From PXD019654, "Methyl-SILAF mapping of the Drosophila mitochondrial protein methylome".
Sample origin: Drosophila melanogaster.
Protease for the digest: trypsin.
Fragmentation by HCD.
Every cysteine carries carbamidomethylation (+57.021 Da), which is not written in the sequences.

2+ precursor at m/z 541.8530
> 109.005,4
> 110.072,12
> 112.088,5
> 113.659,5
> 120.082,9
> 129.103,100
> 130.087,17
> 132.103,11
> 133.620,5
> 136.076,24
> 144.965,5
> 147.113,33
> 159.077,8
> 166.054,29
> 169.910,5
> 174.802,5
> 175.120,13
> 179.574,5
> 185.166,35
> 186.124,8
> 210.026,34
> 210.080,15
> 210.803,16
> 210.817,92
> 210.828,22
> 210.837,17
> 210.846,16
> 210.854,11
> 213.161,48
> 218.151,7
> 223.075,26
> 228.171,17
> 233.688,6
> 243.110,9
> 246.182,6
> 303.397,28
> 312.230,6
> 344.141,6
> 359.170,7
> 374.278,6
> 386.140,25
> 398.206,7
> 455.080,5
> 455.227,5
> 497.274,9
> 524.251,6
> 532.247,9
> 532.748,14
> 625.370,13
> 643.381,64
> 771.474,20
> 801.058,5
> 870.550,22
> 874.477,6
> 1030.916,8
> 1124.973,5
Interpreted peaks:
- y1-H2O, 129.103
- y1-NH3, 130.087
- y1, 147.113
- a2, 185.166
- b2, 213.161
- y2-H2O, 228.171
- y2, 246.182
- b3, 312.230
- y3, 374.278
- int. KPGD, 398.206
- int. PGDKV, 497.274
- y6-H2O, 625.370
- y6, 643.381
- y7, 771.474
- y8, 870.550
Candidate: VLVKPGDKVK (confident, 99%)
Bond coverage: 6 of 9; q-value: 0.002; From protein: GM14617p (Mccc1, Q9V9T5); Protein's organism: Drosophila melanogaster